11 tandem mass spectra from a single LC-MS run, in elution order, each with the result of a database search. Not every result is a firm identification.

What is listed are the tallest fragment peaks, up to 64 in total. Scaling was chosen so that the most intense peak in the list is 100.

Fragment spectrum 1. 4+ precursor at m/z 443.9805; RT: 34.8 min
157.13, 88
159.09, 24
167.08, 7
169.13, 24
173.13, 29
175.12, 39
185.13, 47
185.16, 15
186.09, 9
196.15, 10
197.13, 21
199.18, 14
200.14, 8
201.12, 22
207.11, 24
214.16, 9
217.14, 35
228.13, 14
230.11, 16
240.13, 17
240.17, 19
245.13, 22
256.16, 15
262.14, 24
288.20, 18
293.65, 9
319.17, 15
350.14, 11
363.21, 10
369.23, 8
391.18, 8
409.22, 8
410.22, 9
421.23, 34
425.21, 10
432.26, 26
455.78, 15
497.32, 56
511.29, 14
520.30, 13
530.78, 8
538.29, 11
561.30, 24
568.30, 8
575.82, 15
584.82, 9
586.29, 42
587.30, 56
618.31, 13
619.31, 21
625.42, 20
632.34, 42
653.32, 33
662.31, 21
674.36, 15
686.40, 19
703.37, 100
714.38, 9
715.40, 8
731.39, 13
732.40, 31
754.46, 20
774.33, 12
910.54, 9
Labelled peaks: y4 at 497.32 | y5 +K at 625.42 | y6 +E at 754.46 | y8 +GV at 910.54 | y8++ at 455.78 | y9++ +E at 520.30 | y10++ +Q[+0.9840] at 584.82 | y12++ +QM at 714.38 | b2 +IM at 245.13 | y9-H2O++ at 511.29 | y10-H2O++ at 575.82 | a2 at 217.14
Leading candidate: IMTQMQ[+0.9840]EGVEKPRPK
ID confidence: probable
Could also be: IMTQ[+0.9840]MQEGVEKPRPK (unlikely)
Molecular formula: C75H129N21O24S2; Mass error: -1.8 ppm

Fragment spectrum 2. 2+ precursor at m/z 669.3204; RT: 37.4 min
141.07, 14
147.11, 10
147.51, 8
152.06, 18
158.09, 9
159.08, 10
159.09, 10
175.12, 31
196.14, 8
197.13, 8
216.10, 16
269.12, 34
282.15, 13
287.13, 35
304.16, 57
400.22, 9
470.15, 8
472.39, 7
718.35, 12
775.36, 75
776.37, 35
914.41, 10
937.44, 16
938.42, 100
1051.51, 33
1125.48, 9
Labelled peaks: y1 +R at 175.12 | y2 +E at 304.16 | y6 at 718.35 | y7 +G at 775.36 | y8 +Y at 938.42 | y9 +I at 1051.51 | b2 +AS at 159.08 | b3 +Q at 287.13 | b4 +I at 400.22 | y1-NH3 at 158.09 | b2-H2O at 141.07 | b3-H2O at 269.12 | SQ internal at 216.10
Leading candidate: ASQIYGAEVN[+0.9840]ER
ID confidence: confident
Molecular formula: C56H88N16O22; Mass error: +0.3 ppm

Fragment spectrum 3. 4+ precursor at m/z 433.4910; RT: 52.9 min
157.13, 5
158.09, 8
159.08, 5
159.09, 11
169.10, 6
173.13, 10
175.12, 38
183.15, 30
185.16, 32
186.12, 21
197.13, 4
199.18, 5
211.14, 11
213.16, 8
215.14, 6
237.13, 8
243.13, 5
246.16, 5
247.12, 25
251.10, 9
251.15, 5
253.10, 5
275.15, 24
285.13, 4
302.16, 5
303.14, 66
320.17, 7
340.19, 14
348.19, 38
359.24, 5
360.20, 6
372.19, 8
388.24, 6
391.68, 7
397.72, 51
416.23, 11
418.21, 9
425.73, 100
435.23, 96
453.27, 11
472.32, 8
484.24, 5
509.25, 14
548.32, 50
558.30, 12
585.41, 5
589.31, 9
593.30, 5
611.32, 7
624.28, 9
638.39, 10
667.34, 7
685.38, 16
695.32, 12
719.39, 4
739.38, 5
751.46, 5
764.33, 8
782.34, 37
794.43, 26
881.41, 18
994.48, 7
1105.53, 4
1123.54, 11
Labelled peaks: y3 +QN[-17.0265]K at 372.19 | y4 +H at 509.25 | y5 +D at 624.28 | y6 +A at 695.32 | y7 +S at 782.34 | y7++ at 391.68 | y8 +V at 881.41 | y9 +L at 994.48 | y10 +E at 1123.54 | y12++ +PI at 667.34 | b2 +VL at 213.16 | y7-H2O at 764.33 | y10-H2O at 1105.53 | a2 at 185.16
Leading candidate: VLGKPIELVSADHQN[-17.0265]K
ID confidence: possible
Could also be: VLGKPIELVSADHQ[-17.0265]NK (unlikely)

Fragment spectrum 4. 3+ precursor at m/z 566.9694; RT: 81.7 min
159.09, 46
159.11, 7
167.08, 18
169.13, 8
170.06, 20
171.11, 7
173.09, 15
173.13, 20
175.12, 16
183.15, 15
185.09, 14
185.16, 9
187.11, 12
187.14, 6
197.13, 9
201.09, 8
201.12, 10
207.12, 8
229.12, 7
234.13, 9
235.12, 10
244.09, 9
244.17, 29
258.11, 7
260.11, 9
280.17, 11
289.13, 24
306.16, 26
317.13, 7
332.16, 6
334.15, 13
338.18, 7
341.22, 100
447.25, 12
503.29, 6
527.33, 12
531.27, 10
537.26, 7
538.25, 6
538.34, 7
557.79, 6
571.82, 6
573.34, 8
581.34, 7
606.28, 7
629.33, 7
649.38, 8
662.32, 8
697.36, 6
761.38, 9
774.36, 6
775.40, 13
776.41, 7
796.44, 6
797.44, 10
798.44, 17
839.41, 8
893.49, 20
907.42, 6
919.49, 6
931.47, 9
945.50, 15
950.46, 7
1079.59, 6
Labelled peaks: y1 +R at 175.12 | y5 at 527.33 | y11++ at 571.82 | y12++ +D at 629.33 | b2 +AE at 201.09 | b3 +G at 258.11 | b14-NH3++ at 662.32 | a2 at 173.09
Leading candidate: AEGAIDAGN[+0.9840]MLKPALAR
ID confidence: possible

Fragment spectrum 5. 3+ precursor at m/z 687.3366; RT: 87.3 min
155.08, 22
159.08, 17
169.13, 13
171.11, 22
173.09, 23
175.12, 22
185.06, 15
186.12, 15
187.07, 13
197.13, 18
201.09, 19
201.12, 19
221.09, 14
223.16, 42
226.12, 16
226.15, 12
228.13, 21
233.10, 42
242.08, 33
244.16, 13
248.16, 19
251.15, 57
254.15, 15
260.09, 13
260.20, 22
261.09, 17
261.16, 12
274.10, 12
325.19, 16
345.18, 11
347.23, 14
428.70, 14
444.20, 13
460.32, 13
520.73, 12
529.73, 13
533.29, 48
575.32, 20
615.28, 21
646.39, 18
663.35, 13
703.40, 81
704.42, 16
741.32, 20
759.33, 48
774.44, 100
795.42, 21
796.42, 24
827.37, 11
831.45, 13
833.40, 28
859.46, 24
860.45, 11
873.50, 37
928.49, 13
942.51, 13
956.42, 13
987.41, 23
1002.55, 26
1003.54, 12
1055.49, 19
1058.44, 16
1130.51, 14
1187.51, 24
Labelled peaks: y2 +LK at 260.20 | y5 +GDT at 533.29 | y7 +GI at 703.40 | y8 +A at 774.44 | y9 +V at 873.50 | y10 +E at 1002.55 | b6 at 615.28 | b8 +SG at 759.33 | b9++ +P at 428.70 | b10 +M at 987.41 | b11++ +A at 529.73 | b12 +E at 1187.51 | b2-NH3 at 226.12 | b8-H2O at 741.32 | b11-H2O++ at 520.73 | VAG internal at 228.13 | DAS internal at 274.10
Leading candidate: GK[+57.0215]GEDASGPMAEVAGIGDTLK
ID confidence: possible
Could also be: GKGE[+57.0215]DASGPMAEVAGIGDTLK (unlikely); GKGED[+57.0215]ASGPMAEVAGIGDTLK (unlikely)

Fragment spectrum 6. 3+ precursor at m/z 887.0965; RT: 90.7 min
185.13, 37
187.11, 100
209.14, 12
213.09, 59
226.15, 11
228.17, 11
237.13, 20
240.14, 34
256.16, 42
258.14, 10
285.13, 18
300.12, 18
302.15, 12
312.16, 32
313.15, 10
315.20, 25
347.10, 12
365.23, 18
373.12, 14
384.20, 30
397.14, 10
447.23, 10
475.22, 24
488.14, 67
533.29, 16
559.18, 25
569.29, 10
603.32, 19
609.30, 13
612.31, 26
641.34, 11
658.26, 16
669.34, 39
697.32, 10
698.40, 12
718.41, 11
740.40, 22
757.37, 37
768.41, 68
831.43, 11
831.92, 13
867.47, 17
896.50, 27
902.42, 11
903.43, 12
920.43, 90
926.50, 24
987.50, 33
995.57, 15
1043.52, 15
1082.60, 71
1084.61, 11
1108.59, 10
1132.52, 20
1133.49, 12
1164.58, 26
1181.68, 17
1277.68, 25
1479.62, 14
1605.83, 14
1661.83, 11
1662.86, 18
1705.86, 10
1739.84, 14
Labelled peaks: y2 +PA at 187.11 | y3 +K at 315.20 | y6 +FHV at 698.40 | y8 +EV at 926.50 | y10 +GV at 1082.60 | y11 +V at 1181.68 | y16 at 1739.84 | b7 at 757.37 | b8 +Y at 920.43 | b10 +PD at 1132.52 | y10-NH3++ at 533.29 | b3-H2O at 300.12 | b8-H2O at 902.42 | VGV internal at 256.16 | PDV internal at 312.16 | C[+57.0215]DA internal at 347.10 | HVK internal at 365.23 | PDC[+57.0215] internal at 373.12 | VFH internal at 384.20 | PDVY internal at 475.22 | PDC[+57.0215]D internal at 488.14 | PDC[+57.0215]DA internal at 559.18 | b8-H2O 13C at 903.43
Leading candidate: STEKPDVYPDC[+57.0215]DAVGVEVFHVKPA
ID confidence: probable
Molecular formula: C118H179N29O39S; Mass error: +1.5 ppm

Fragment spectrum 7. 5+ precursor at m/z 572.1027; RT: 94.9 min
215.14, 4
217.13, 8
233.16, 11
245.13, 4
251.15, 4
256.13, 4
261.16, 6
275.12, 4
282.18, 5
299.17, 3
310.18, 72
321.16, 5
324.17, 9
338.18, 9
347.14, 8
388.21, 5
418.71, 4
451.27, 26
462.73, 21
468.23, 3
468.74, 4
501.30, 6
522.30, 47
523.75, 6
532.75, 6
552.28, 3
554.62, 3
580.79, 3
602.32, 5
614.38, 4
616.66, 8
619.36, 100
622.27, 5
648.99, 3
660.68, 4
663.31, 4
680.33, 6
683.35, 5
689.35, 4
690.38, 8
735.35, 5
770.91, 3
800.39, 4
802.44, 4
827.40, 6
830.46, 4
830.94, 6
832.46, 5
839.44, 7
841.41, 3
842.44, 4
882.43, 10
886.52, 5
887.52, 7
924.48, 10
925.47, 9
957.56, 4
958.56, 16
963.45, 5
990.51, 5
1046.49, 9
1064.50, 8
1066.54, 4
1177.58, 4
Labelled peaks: y2 +YR at 338.18 | y3 +L at 451.27 | y4 +A at 522.30 | y5 +P at 619.36 | y5++ at 310.18 | b3 +VAQ at 299.17 | b8 at 800.39 | b9 +Y at 963.45 | b10 +T at 1064.50 | b10++ at 532.75 | b11 +I at 1177.58 | b14++ +LIH at 770.91 | b15++ +H at 839.44 | b17+++ +IG at 616.66 | b19+++ +MS at 689.35 | y2-NH3 at 321.16 | y5-NH3 at 602.32 | b10-H2O at 1046.49 | b10-H2O++ at 523.75 | TI internal at 215.14 | IH internal at 251.15 | HH internal at 275.12 | PAL internal at 282.18 | IHH internal at 388.21 | LIHH internal at 501.30
Leading candidate: VAQSK[+57.0215]GDGYTILIHHIGMSTAPALYR
ID confidence: possible
Could also be: [+57.0215]-VAQSKGDGYTILIHHIGMSTAPALYR (unlikely)

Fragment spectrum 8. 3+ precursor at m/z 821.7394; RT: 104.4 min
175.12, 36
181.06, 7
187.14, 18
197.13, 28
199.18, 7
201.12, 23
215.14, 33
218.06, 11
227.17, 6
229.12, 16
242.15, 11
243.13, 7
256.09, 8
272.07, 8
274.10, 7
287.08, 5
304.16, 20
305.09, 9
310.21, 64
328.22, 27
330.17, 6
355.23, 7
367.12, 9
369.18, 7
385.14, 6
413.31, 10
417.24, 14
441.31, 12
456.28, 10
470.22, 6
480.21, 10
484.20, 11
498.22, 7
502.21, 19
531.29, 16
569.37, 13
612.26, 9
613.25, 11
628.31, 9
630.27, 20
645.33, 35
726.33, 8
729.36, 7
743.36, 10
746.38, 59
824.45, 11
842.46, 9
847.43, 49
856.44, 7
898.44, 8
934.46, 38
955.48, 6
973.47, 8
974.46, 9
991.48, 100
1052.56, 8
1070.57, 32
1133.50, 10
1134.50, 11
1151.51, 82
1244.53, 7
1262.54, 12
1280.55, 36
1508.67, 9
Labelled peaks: y1 +R at 175.12 | y2 +E at 304.16 | y3 +L at 417.24 | y4 +N at 531.29 | y5 +N at 645.33 | y6 +T at 746.38 | y7 +T at 847.43 | y8 +S at 934.46 | y9 +G at 991.48 | y10 +C[+57.0215] at 1151.51 | y11 +E at 1280.55 | y13 +DI at 1508.67 | b2 +IT at 215.14 | b3 +L at 328.22 | b4 +L at 441.31 | b5 +Q at 569.37 | b8 +N[+0.9840]GT at 842.46 | b10 +ID at 1070.57 | y9-H2O at 973.47 | y10-H2O at 1133.50 | y11-H2O at 1262.54 | b2-H2O at 197.13 | b3-H2O at 310.21 | b8-H2O at 824.45 | b10-H2O at 1052.56 | a2 at 187.14 | a4 at 413.31 | LL-CO internal at 199.18 | ID-CO internal at 201.12 | C[+57.0215]G internal at 218.06 | LL internal at 227.17 | ID internal at 229.12 | LQ internal at 242.15 | IE internal at 243.13 | N[+0.9840]GT-H2O internal at 256.09 | N[+0.9840]GT internal at 274.10 | C[+57.0215]GS-H2O internal at 287.08 | C[+57.0215]GS internal at 305.09 | LLQ internal at 355.23 | TLLQ internal at 456.28 | y10-H2O 13C at 1134.50
Leading candidate: ITLLQN[+0.9840]GTIDIEC[+57.0215]GSTTNNLER
ID confidence: probable
Molecular formula: C101H171N29O40S; Mass error: +0.2 ppm

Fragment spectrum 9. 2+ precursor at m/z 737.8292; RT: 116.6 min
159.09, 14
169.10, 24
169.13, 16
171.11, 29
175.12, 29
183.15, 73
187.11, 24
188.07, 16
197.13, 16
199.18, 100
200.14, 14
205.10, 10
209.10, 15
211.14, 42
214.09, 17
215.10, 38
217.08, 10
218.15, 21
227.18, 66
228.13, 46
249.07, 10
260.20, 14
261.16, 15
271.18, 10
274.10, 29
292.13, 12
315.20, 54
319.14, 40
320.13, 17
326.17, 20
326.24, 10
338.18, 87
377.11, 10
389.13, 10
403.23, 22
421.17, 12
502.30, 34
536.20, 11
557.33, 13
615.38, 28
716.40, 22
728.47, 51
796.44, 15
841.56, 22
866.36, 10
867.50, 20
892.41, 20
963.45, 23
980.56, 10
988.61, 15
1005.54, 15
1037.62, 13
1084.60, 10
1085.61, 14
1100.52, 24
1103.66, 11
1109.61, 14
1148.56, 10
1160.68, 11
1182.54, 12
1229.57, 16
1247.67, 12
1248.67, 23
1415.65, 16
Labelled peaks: y2 +HY at 319.14 | y7 at 866.36 | b2 +AV at 171.11 | b3 +G at 228.13 | a3 at 200.14
Leading candidate: AVGAYFMVDMAHY
ID confidence: unlikely

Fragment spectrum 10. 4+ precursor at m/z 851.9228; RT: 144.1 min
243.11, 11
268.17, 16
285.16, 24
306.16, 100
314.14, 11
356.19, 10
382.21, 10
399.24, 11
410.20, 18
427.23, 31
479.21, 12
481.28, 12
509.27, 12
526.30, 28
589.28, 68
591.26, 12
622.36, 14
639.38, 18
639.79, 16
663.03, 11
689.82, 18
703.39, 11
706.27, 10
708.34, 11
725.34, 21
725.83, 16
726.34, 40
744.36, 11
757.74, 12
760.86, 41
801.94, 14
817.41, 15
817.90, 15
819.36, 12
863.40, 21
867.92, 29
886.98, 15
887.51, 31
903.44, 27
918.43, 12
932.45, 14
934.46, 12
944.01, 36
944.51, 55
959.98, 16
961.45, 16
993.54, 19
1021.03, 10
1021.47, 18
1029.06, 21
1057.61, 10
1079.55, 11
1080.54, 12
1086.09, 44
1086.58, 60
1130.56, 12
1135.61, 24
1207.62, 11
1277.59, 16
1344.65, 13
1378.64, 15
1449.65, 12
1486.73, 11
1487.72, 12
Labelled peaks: y2 +MR at 306.16 | y5 +PAD at 589.28 | y6 +H at 726.34 | y7 +H at 863.40 | y9 +SA at 1021.47 | y12 +GAQ at 1277.59 | y13 +T at 1378.64 | y13++ at 689.82 | y14 +A at 1449.65 | y14++ at 725.34 | y15++ +A at 760.86 | y17++ +TI at 867.92 | y18++ +A at 903.44 | y19++ +L at 959.98 | b4 at 314.14 | b5 +I at 427.23 | b6 +V at 526.30 | b7 +L at 639.38 | b12 at 1130.56 | b14 +VD at 1344.65 | b16 +AA at 1486.73 | y6-H2O at 708.34 | b5-NH3 at 410.20 | b6-NH3 at 509.27 | b7-NH3 at 622.36 | a5 at 399.24 | GAN internal at 243.11 | GANI internal at 356.19
Leading candidate: AGANIVLN[+0.9840]GFGDVDAALATIAATGAQSAHHPADMR
ID confidence: probable
Molecular formula: C145H230N44O49S; Mass error: +1.2 ppm

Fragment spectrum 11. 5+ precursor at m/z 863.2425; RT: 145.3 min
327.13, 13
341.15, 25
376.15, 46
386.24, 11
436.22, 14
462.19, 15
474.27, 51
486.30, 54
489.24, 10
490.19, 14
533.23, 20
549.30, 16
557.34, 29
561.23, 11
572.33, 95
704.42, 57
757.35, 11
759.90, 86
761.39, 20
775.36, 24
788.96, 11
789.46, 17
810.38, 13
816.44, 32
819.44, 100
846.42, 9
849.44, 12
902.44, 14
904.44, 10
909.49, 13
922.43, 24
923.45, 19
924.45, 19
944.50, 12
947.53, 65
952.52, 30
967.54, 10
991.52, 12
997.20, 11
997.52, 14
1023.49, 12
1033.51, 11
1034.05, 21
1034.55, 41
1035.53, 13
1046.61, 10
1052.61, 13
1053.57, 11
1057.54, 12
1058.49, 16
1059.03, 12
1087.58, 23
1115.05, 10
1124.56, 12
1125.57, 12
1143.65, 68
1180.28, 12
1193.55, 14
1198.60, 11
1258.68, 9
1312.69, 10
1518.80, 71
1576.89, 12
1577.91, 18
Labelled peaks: y4 at 486.30 | y5 +A at 557.34 | y6 +F at 704.42 | y7 +D at 819.44 | y8 +K at 947.53 | y8++ at 474.27 | y9 +V at 1046.61 | y10 +P at 1143.65 | y10++ at 572.33 | y11 +D at 1258.68 | y13 +PY at 1518.80 | y13++ at 759.90 | y14++ +L at 816.44 | y16++ +SK[+57.0215] at 952.52 | y17++ +Y at 1034.05 | y27+++ at 1034.55 | b4 at 341.15 | b6 +GY at 561.23 | b8 +TL at 775.36 | b9 +F at 922.43 | b16++ at 810.38 | b18++ +AI at 902.44 | b20++ +NQ at 1023.49 | b8-H2O at 757.35 | b21-NH3++ at 1058.49 | b22-NH3++ at 1115.05 | a6 at 533.23 | PGDG internal at 327.13 | PYD internal at 376.15 | SK[+57.0215]L internal at 386.24 | YSK[+57.0215] internal at 436.22 | LPYD internal at 489.24 | LYSK[+57.0215] internal at 549.30
Leading candidate: APGDGYTLFMGTIGTHAINQSLYSK[+57.0215]LPYDPVKDFAPITR
ID confidence: likely

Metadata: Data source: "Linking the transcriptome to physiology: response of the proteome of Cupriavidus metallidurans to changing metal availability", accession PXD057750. In terms of species, the sample is from Cupriavidus metallidurans CH34. Sample conditions: medium: Tris-buffered mineral salt medium with sodium gluconate. Cleaved with trypsin. Fragment spectra were generated by HCD and measured on Orbitrap Exploris 480.